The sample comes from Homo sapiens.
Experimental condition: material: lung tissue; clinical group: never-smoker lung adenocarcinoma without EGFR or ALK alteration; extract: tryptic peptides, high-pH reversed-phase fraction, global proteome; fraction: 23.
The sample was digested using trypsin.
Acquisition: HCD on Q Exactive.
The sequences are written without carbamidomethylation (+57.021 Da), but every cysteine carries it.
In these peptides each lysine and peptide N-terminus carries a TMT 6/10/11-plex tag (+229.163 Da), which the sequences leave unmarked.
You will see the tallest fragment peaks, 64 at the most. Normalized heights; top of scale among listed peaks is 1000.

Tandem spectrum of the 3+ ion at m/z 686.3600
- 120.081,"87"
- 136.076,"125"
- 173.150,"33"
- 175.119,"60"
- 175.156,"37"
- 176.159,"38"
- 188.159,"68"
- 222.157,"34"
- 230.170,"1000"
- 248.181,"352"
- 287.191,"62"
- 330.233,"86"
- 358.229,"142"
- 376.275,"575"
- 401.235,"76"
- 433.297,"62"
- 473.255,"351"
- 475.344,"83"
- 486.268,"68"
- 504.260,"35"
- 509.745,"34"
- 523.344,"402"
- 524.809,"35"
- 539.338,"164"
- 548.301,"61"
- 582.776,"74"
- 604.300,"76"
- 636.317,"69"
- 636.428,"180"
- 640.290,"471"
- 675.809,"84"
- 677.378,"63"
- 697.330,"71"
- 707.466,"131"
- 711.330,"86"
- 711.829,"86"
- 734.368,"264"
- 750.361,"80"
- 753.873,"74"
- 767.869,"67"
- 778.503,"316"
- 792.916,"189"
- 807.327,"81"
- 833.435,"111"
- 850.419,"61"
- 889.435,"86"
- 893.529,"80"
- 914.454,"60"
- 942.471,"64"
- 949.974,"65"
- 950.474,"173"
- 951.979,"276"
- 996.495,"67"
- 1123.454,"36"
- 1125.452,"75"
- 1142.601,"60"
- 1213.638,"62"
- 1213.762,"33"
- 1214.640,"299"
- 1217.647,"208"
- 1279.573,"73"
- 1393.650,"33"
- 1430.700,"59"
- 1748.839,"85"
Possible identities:
1. QDYNREEDAALFK (almost certain, 99%)
Calculated mass: 2056.0631 Da
Error: -2.4 ppm
Matched intensity: 57%
Protein match: Interferon regulatory factor 4 (IRF4, Q15306)
Measured neutral mass: 2056.058 Da
Order not shown by the fragments: R5-E7
Interpreted peaks: 376.275 = y1; 523.344 = y2; 636.428 = y3; 707.466 = y4; 778.503 = y5; 893.529 = y6; 792.916 = y11 2+; 358.229 = b1; 473.255 = b2; 636.317 = b3; 750.361 = b4; 582.776 = b7 2+; 1279.573 = b8; 640.290 = b8 2+; 675.809 = b9 2+; 711.330 = b10 2+; 767.869 = b11 2+; 889.435 = b5-NH3; 509.745 = b6-NH3 2+; 330.233 = a1; 120.081 = imm(F); 136.076 = imm(Y); 230.170 = whole tag; 711.829 = b10 2+ isotope